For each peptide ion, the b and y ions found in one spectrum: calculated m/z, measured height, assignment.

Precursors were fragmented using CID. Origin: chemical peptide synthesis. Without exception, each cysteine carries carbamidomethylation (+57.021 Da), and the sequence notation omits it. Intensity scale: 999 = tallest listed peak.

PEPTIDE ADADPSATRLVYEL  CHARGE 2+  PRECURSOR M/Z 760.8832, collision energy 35
258.108 : 20 (b3)
261.145 : 40 (y2)
373.135 : 120 (b4)
424.208 : 230 (y3)
499.749 : 20 (b10^2)
523.276 : 30 (y4)
549.283 : 70 (b11^2)
557.220 : 30 (b6)
574.819 : 230 (y10^2)
628.257 : 80 (b7)
630.815 : 190 (b12^2)
632.333 : 40 (y11^2)
636.360 : 50 (y5)
667.851 : 30 (y12^2)
695.336 : 999 (b13^2)
725.365 : 80 (y13^2)
729.305 : 60 (b8)
792.461 : 60 (y6)
885.406 : 100 (b9)
893.509 : 110 (y7)
964.546 : 50 (y8)
998.490 : 140 (b10)
1051.578 : 30 (y9)
1097.559 : 879 (b11)
1148.631 : 400 (y10)
1260.622 : 320 (b12)
1263.658 : 30 (y11)

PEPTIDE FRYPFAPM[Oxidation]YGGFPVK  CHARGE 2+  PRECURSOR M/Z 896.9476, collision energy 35
304.177 : 120 (b2)
343.234 : 410 (y3)
440.229 : 20 (b7^2)
467.240 : 170 (b3)
490.302 : 80 (y4)
506.252 : 20 (y9^2)
513.747 : 70 (b8^2)
547.324 : 80 (y5)
564.293 : 40 (b4)
595.279 : 20 (b9^2)
604.345 : 150 (y6)
615.305 : 280 (y11^2)
623.789 : 50 (b10^2)
652.300 : 110 (b11^2)
663.831 : 60 (y12^2)
711.361 : 250 (b5)
725.834 : 150 (b12^2)
745.363 : 50 (y13^2)
767.409 : 160 (y7)
774.361 : 140 (b13^2)
782.398 : 999 (b6)
823.413 : 60 (y14^2)
823.895 : 330 (b14^2)
879.451 : 649 (b7)
914.444 : 30 (y8)
1011.497 : 490 (y9)
1026.487 : 90 (b8)
1082.534 : 110 (y10)
1189.550 : 140 (b9)
1229.602 : 40 (y11)
1246.571 : 70 (b10)
1303.593 : 90 (b11)
1326.655 : 200 (y12)
1450.661 : 759 (b12)
1489.718 : 150 (y13)
1646.782 : 130 (b14)

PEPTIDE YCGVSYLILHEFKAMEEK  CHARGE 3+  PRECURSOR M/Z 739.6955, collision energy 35
276.155 : 20 (y2)
324.101 : 60 (b2)
381.123 : 20 (b3)
441.723 : 10 (y7^2)
480.191 : 30 (b4)
536.238 : 20 (y4)
567.223 : 10 (b5)
574.774 : 20 (y9^2)
607.276 : 30 (y5)
631.316 : 40 (y10^2)
668.324 : 30 (b11^2)
687.858 : 40 (y11^2)
730.286 : 290 (b6)
805.905 : 20 (b13^2)
825.932 : 20 (y13^2)
841.424 : 30 (b14^2)
843.371 : 20 (b7)
869.448 : 280 (y14^2)
882.439 : 20 (y7)
906.944 : 20 (b15^2)
918.982 : 30 (y15^2)
947.493 : 999 (y16^2)
971.466 : 80 (b16^2)
1011.482 : 20 (y8)
1027.508 : 140 (y17^2)
1035.987 : 20 (b17^2)
1148.541 : 20 (y9)

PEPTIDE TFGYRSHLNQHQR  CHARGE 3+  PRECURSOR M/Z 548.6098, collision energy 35
220.622 : 170 (y3^2)
249.123 : 50 (b2)
303.178 : 30 (y2)
341.673 : 20 (y5^2)
398.215 : 70 (y6^2)
425.204 : 50 (b7^2)
440.236 : 70 (y3)
466.744 : 20 (y7^2)
469.208 : 10 (b4)
481.746 : 90 (b8^2)
510.260 : 20 (y8^2)
538.767 : 50 (b9^2)
568.295 : 40 (y4)
588.311 : 30 (y9^2)
602.797 : 50 (b10^2)
669.842 : 30 (y10^2)
671.326 : 40 (b11^2)
682.338 : 120 (y5)
698.353 : 999 (y11^2)
712.341 : 10 (b6)
735.355 : 40 (b12^2)
771.887 : 70 (y12^2)
795.422 : 30 (y6)
849.400 : 70 (b7)

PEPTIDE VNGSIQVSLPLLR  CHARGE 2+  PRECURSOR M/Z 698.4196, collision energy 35
271.140 : 20 (b3)
288.203 : 30 (y2)
358.172 : 20 (b4)
401.287 : 20 (y3)
463.295 : 10 (y8^2)
471.256 : 50 (b5)
498.340 : 999 (y4)
519.837 : 10 (y9^2)
563.353 : 10 (y10^2)
591.864 : 50 (y11^2)
599.315 : 90 (b6)
611.424 : 500 (y5)
648.885 : 60 (y12^2)
785.415 : 110 (b8)
797.524 : 280 (y7)
898.499 : 350 (b9)
925.583 : 360 (y8)
995.552 : 10 (b10)
1038.667 : 80 (y9)
1108.636 : 30 (b11)
1125.699 : 30 (y10)
1182.720 : 80 (y11)
1221.720 : 40 (b12)

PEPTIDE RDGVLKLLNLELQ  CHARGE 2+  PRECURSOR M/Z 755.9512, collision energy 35
260.160 : 60 (y2)
272.135 : 70 (b2)
329.157 : 40 (b3)
389.203 : 20 (y3)
391.748 : 40 (b7^2)
428.225 : 100 (b4)
448.290 : 30 (b8^2)
485.800 : 30 (y8^2)
502.287 : 60 (y4)
505.311 : 50 (b9^2)
541.309 : 559 (b5)
542.342 : 170 (y9^2)
561.853 : 160 (b10^2)
591.876 : 120 (y10^2)
616.330 : 210 (y5)
620.387 : 230 (y11^2)
626.375 : 270 (b11^2)
669.404 : 629 (b6)
677.901 : 80 (y12^2)
682.917 : 999 (b12^2)
729.414 : 220 (y6)
782.488 : 450 (b7)
842.498 : 120 (y7)
895.572 : 470 (b8)
970.593 : 80 (y8)
1009.615 : 220 (b9)
1083.677 : 340 (y9)
1122.699 : 170 (b10)
1239.767 : 130 (y11)
1251.742 : 220 (b11)
1354.794 : 220 (y12)
1364.826 : 70 (b12)

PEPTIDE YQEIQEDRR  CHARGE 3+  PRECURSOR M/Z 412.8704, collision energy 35
166.114 : 60 (y2^2)
175.119 : 10 (y1)
223.627 : 50 (y3^2)
292.129 : 230 (b2)
331.220 : 60 (y2)
352.178 : 50 (y5^2)
421.172 : 10 (b3)
473.241 : 999 (y7^2)
537.270 : 280 (y8^2)
906.384 : 20 (b7)

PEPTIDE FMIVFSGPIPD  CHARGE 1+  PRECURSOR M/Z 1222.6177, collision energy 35
441.234 : 20 (y4)
491.269 : 20 (b4)
498.256 : 40 (y5)
585.288 : 100 (y6)
638.337 : 50 (b5)
725.369 : 50 (b6)
732.356 : 80 (y7)
782.391 : 160 (b7)
831.425 : 50 (y8)
879.443 : 60 (b8)
944.509 : 50 (y9)
992.527 : 999 (b9)
1075.549 : 20 (y10)
1089.580 : 80 (b10)

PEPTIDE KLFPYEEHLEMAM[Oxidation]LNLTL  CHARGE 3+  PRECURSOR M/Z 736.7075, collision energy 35
233.150 : 62 (y2)
460.277 : 10 (y4)
573.361 : 21 (y5)
643.824 : 41 (b10^2)
709.345 : 72 (b11^2)
715.855 : 21 (y12^2)
818.381 : 124 (b13^2)
874.923 : 175 (b14^2)
931.944 : 330 (b15^2)
983.968 : 10 (y16^2)
988.486 : 999 (b16^2)
1039.010 : 185 (b17^2)
1040.510 : 124 (y17^2)

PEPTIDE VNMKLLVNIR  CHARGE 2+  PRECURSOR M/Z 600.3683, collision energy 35
175.119 : 20 (y1)
214.119 : 140 (b2)
288.203 : 30 (y2)
345.159 : 80 (b3)
402.246 : 170 (y3)
428.292 : 80 (y7^2)
456.770 : 60 (b8^2)
473.254 : 70 (b4)
493.813 : 290 (y8^2)
501.314 : 340 (y4)
513.312 : 10 (b9^2)
550.834 : 340 (y9^2)
586.338 : 240 (b5)
614.398 : 689 (y5)
699.422 : 120 (b6)
727.482 : 999 (y6)
798.491 : 80 (b7)
855.577 : 310 (y7)
912.534 : 20 (b8)
986.618 : 150 (y8)
1025.618 : 30 (b9)

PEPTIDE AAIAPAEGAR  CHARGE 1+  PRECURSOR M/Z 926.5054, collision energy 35
303.178 : 906 (y3)
327.203 : 80 (b4)
424.255 : 93 (b5)
432.220 : 120 (y4)
495.293 : 120 (b6)
503.257 : 67 (y5)
600.310 : 999 (y6)
624.335 : 186 (b7)
671.347 : 519 (y7)
681.357 : 160 (b8)
752.394 : 186 (b9)
784.431 : 306 (y8)
855.468 : 120 (y9)